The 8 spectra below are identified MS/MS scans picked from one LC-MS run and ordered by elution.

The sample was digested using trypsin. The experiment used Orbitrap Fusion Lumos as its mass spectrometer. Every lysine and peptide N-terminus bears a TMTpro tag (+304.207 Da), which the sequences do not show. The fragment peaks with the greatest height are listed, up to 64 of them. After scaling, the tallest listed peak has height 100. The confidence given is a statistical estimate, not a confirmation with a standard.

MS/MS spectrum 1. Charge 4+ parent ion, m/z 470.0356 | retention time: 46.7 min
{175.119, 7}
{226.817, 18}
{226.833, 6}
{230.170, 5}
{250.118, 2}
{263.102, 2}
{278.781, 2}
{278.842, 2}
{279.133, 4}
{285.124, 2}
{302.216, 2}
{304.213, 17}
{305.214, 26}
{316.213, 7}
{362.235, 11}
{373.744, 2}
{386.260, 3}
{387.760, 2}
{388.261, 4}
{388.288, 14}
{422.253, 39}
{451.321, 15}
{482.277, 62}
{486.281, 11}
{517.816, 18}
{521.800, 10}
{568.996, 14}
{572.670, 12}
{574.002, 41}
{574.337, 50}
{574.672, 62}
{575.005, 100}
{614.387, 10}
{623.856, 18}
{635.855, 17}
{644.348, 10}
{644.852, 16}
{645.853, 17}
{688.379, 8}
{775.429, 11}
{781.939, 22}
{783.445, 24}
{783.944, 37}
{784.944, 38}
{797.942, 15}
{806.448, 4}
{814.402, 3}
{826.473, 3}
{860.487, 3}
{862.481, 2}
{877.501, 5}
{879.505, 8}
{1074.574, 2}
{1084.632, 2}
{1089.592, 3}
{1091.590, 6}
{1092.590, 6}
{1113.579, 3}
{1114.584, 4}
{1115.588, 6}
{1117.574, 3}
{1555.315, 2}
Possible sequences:
1. GIRPDQALDRK - near certain, 99%
Precursor error: -0.4 ppm
Fragment annotation: 422.253: b5++; 305.214: cleaved tag; 623.856: y8++; 517.816: y6++; 635.855: b9++; 304.213: y2++; 451.321: y1; 486.281: b6++; 362.235: b1; 614.387: b3-NH3; 521.800: b7++; 316.213: b3++; 826.473: b5-NH3

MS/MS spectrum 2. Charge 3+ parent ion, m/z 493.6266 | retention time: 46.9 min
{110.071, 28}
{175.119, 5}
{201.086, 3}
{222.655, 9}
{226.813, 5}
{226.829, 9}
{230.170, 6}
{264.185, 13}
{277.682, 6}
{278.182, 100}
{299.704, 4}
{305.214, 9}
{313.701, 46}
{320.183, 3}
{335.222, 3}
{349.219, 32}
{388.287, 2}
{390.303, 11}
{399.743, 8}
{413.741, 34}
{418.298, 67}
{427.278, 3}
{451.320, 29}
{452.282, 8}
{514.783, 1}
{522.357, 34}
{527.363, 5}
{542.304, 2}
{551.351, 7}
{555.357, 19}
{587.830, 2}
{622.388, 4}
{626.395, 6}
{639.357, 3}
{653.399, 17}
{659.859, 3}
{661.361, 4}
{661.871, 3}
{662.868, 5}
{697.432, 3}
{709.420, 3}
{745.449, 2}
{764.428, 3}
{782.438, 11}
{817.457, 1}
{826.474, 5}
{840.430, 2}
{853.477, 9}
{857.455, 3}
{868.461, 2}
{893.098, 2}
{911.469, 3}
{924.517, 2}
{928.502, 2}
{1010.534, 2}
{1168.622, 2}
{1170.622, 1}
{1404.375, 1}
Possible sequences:
1. IHAAEMAK - near certain, 99%
Precursor error: +0.5 ppm
Fragment annotation: 278.182: b2++; 418.298: b1; 313.701: b3++; 522.357: y2; 413.741: b5++; 349.219: b4++; 451.320: y1; 110.071: imm H; 555.357: b2; 653.399: y3; 390.303: a1; 782.438: y4; 853.477: y5; 305.214: cleaved tag; 626.395: b3; 826.474: b5; 527.363: a2; 697.432: b4; 764.428: y4-H2O; 201.086: int(AE); 924.517: y6; 1010.534: b7-H2O; 514.783: b7++
Probable second peptide in the scan: FVASNPDIRR (3+, m/z 493.62): 175.119: y1; 551.351: b2; 622.388: b3; 709.420: b4; 857.455: y7; 928.502: y8

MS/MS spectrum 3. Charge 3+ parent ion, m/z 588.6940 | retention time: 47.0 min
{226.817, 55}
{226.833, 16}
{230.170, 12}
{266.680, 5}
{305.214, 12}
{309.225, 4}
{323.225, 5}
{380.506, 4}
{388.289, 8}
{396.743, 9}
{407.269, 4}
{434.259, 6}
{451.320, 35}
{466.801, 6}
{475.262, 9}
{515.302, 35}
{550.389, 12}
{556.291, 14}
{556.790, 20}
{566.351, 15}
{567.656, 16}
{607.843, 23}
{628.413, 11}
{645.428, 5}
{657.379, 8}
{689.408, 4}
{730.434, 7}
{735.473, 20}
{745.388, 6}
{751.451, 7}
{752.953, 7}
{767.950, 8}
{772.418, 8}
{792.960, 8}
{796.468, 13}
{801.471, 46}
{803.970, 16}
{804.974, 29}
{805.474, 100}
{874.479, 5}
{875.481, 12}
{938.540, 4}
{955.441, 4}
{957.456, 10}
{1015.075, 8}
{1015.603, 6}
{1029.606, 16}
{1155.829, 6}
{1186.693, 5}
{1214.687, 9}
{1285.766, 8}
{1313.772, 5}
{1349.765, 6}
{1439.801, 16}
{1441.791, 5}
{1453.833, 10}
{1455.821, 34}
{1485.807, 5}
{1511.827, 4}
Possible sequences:
1. ARLPATDGQVK - very likely, 95%
Precursor error: +2.9 ppm
Fragment annotation: 451.320: y1; 515.302: b7++; 607.843: b9++; 735.473: y4; 1029.606: b7; 550.389: y2; 305.214: cleaved tag; 628.413: b3-NH3; 1214.687: b9; 657.379: b10++; 1186.693: a9; 323.225: b3++; 266.680: b2++; 1313.772: b10; 645.428: b3; 407.269: b5++

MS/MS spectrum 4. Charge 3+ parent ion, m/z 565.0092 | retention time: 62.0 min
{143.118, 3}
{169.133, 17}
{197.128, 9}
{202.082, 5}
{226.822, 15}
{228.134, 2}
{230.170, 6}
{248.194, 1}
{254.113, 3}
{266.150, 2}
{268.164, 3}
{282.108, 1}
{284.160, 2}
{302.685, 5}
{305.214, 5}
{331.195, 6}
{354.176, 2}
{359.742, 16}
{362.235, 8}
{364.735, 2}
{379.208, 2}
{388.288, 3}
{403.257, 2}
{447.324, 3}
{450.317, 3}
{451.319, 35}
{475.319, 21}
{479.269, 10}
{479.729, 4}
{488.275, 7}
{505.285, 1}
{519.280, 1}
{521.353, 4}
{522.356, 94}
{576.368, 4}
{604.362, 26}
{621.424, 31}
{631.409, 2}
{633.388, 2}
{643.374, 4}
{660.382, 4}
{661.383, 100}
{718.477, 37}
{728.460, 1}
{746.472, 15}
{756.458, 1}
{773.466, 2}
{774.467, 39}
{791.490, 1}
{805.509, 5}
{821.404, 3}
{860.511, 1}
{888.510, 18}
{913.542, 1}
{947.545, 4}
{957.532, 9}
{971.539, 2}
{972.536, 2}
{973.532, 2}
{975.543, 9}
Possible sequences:
1. GLEGINSPVAK - near certain, 99%
Precursor error: -0.6 ppm
Fragment annotation: 661.383: b4; 522.356: y2; 774.467: b5; 718.477: y4; 451.319: y1; 621.424: y3; 604.362: b3; 475.319: b2; 888.510: b6; 169.133: int(PV-CO); 359.742: y4++; 746.472: a5; 957.532: b7-H2O; 975.543: b7; 197.128: int(PV); 362.235: b1; 805.509: y5; 202.082: int(NS); 305.214: cleaved tag; 643.374: b4-H2O; 576.368: a3; 947.545: a7; 447.324: a2; 268.164: int(PVA); 403.257: y5++; 284.160: int(SPV); 266.150: int(SPV-H2O); 633.388: a4; 228.134: int(IN); 756.458: b5-H2O; 860.511: a6

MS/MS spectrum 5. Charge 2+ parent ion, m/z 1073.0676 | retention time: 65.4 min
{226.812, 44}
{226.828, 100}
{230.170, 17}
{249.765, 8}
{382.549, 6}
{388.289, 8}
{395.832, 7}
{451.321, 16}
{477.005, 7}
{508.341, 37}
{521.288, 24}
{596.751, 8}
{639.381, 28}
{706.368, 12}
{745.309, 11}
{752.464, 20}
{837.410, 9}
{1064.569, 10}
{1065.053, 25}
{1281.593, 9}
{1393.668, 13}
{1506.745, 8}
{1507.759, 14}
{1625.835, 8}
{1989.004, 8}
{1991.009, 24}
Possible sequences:
1. TDGQMTNNNLLMGK - near certain, 99%
Precursor error: -0.4 ppm
Fragment annotation: 508.341: y2; 639.381: y3; 521.288: b2; 752.464: y4; 451.321: y1; 1507.759: b11 13C; 1393.668: b10; 706.368: b4; 837.410: b5; 1506.745: b11

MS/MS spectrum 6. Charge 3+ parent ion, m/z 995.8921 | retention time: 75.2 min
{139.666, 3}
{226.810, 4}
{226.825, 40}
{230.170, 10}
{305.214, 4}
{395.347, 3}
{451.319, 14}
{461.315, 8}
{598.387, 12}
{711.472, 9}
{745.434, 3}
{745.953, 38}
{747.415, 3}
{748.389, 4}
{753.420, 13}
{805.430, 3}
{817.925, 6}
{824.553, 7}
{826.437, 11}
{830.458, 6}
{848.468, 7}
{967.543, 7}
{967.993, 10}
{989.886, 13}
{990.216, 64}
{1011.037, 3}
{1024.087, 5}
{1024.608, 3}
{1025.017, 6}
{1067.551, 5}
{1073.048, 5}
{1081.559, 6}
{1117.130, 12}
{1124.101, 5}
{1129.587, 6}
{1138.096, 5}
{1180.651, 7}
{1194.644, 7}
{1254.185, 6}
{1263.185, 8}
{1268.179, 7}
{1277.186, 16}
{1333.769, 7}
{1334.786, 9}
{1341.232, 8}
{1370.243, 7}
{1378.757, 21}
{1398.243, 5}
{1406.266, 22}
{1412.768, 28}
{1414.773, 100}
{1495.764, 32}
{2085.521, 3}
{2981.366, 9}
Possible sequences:
1. RYEGEIIQSDRPGENILLFK - near certain, 99%
Precursor error: -1.2 ppm
Fragment annotation: 990.216: prec-NH3+++; 745.953: y10++; 1495.764: b10; 451.319: y1; 753.420: b3; 989.886: prec-H2O+++; 1117.130: y17++; 598.387: y2; 826.437: b11++; 967.993: b14++; 1334.786: y9; 711.472: y3; 461.315: b1; 1263.185: y19++; 1268.179: b19++; 824.553: y4; 1194.644: b18++; 1254.185: y19-H2O++; 1129.587: b17-NH3++; 817.925: b11-NH3++; 1081.559: b16++; 1025.017: b15++; 1073.048: b16-NH3++; 1024.087: y15++; 1138.096: b17++; 748.389: b10++; 305.214: cleaved tag

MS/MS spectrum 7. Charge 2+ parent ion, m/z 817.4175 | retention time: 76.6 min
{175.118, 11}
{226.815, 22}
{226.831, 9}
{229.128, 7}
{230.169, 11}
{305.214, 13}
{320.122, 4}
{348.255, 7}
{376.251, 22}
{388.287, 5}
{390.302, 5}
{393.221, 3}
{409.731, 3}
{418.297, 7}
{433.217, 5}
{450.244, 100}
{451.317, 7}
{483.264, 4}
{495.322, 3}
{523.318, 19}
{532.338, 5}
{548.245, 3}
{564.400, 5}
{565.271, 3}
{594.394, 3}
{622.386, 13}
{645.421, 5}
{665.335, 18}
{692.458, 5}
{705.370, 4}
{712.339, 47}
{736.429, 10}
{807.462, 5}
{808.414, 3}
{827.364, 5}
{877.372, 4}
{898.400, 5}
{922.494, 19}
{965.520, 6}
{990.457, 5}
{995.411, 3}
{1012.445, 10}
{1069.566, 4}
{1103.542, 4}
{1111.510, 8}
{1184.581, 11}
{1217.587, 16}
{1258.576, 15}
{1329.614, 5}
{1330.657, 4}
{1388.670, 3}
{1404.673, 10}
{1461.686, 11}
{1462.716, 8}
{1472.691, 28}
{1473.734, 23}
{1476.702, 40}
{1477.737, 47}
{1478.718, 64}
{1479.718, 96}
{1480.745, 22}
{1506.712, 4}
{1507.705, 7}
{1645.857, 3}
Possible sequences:
1. AFVNADFDGFAR - near certain, 99%
Precursor error: -1.0 ppm
Fragment annotation: 450.244: y4; 712.339: y6; 376.251: b1; 523.318: b2; 922.494: b6; 1258.576: y11; 305.214: cleaved tag; 622.386: b3; 1184.581: b8; 175.118: y1; 736.429: b4; 1012.445: y9; 1111.510: y10; 348.255: a1; 229.128: y2-NH3; 898.400: y8; 807.462: b5; 827.364: y7; 433.217: y4-NH3; 320.122: int(FDG); 1069.566: b7; 495.322: a2; 594.394: a3; 565.271: y5; 995.411: y9-NH3; 808.414: prec-H2O++; 393.221: y3; 548.245: y5-NH3; 1388.670: b10

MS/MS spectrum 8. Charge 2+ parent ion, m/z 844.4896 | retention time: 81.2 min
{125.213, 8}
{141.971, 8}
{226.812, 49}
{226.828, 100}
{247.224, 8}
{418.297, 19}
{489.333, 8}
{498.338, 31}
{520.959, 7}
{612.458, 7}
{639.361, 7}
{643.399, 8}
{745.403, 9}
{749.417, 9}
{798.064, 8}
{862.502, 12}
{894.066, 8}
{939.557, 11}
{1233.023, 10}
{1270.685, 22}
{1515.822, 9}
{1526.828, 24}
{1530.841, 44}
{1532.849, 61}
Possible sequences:
1. LAMELQAEPIIR - very likely, 90%
Precursor error: -1.0 ppm
Fragment annotation: 498.338: y4; 1270.685: y11; 418.297: b1; 862.502: b5; 939.557: y8; 749.417: b4; 489.333: b2